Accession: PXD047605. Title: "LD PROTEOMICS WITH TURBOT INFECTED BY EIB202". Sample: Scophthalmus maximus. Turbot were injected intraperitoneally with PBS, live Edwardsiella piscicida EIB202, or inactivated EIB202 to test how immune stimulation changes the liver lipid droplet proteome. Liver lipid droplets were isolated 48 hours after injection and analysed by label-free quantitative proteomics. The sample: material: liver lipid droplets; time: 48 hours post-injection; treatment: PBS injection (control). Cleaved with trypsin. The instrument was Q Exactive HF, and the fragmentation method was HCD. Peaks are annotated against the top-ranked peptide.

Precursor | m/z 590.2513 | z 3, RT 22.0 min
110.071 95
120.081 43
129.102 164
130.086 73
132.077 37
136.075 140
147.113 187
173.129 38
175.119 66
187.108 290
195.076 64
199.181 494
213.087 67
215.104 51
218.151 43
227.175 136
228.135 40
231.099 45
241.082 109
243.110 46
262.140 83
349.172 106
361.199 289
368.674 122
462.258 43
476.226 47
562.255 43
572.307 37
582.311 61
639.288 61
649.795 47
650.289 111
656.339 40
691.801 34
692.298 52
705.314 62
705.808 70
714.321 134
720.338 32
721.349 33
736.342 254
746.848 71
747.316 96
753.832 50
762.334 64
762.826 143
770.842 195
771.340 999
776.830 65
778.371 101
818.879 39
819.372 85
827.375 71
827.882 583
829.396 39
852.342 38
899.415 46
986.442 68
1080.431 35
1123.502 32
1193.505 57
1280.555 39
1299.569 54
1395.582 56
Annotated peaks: y1 +R 175.119; y2 +W 361.199; y3 +D 476.226; y4 +Y 639.288; y5 +P 736.342; y5^2 368.674; y7 +SY 986.442; y8 +H 1123.502; y8^2 562.255; y10^2 +C[Carbamidomethyl]V 691.801; y11-NH3^2 747.316; b2-H2O 241.082; a2 231.099; imm(H) 110.071; imm(Y) 136.075; y10^2 isotope 692.298
Leading candidate: EEQC[Carbamidomethyl]VHSYPYDWR, probability 99%
Observed mass: 1767.732 Da
Stretches of unproven order: E1-Q3, C4-V5, S7-Y8